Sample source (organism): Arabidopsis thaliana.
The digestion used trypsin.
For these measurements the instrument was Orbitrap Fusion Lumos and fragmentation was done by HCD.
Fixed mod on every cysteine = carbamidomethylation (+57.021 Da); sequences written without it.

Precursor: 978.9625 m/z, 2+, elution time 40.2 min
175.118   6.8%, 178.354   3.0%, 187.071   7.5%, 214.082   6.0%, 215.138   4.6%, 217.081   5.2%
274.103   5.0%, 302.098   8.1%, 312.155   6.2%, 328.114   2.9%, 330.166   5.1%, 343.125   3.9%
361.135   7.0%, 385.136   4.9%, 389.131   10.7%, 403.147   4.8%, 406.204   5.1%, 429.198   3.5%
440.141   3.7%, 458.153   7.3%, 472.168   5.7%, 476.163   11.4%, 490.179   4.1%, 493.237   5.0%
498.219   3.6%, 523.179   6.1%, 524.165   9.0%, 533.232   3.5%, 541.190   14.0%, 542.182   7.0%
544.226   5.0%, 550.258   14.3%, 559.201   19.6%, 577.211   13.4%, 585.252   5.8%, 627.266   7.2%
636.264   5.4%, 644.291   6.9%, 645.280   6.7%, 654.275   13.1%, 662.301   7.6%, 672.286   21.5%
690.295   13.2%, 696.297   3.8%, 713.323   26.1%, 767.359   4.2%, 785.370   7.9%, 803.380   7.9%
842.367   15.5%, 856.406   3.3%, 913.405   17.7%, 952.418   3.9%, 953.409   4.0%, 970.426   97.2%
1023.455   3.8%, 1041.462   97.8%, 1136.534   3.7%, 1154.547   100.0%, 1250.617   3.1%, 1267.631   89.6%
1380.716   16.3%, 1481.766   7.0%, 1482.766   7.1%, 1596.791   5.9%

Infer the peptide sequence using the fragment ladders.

At charge 2+, a precursor m/z of 978.9625 gives a neutral mass of 1955.910 Da.

y ions read from the C-terminal end; the starting point is water plus a proton (19.018):
y1 175.118: +156.100 = R
y ion 406.204: +231.086 = tentatively A + C(+57.02), order unknown
y ion 493.237: +87.033 = S
y ion 550.258: +57.021 = G
y ion 713.323: +163.065 = Y
y ion 842.367: +129.044 = E
y ion 913.405: +71.038 = A
y ion 970.426: +57.021 = G
y ion 1041.462: +71.036 = A
y ion 1154.547: +113.085 = L/I
y ion 1267.631: +113.084 = L/I
y ion 1380.716: +113.085 = L/I
y ion 1481.766: +101.050 = T
y ion 1596.791: +115.025 = D
Gap from the last y ion to MH+: 360.13 = a gap, left open

b series (read from the N-terminus; start 1.007, a proton):
b ion 361.135: +360.128 = a gap, left open
b ion 476.163: +115.028 = D
b ion 577.211: +101.048 = T
b ion 690.295: +113.084 = L/I
b ion 803.380: +113.085 = L/I

So far the sequence reads [gap 360.128]DTLLLAGAEYGS[gap 231.086]R, with masses in place of the unread parts. Each L may be isoleucine.

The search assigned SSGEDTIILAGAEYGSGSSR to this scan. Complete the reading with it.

The gap of 360.128 is SSGE, calculated 360.128.
The gap of 231.086 is GSS, calculated 231.086.
The whole peptide comes to 1955.907 Da, against 1955.910 measured.

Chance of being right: 99%
Annotation: 175.118 y1; 187.071 int GE; 214.082 b3-H2O; 215.138 int TI; 217.081 int DT; 274.103 int SGE; 302.098 int GED; 312.155 int DTI-H2O; 330.166 int DTI; 343.125 b4-H2O; 361.135 b4; 389.131 int SGED; 403.147 int GEDT; 406.204 y4; 458.153 b5-H2O; 476.163 b5; 493.237 y5; 533.232 y6-NH3; 550.258 y6; 559.201 b6-H2O; 577.211 b6; 662.301 a7; 672.286 b7-H2O; 690.295 b7; 696.297 y7-NH3; 713.323 y7; 785.370 b8-H2O; 803.380 b8; 842.367 y8; 913.405 y9; 952.418 y10-H2O; 970.426 y10; 1023.455 y11-H2O; 1041.462 y11; 1136.534 y12-H2O; 1154.547 y12; 1267.631 y13; 1380.716 y14; 1481.766 y15; 1482.766 y15 M+1; 1596.791 y16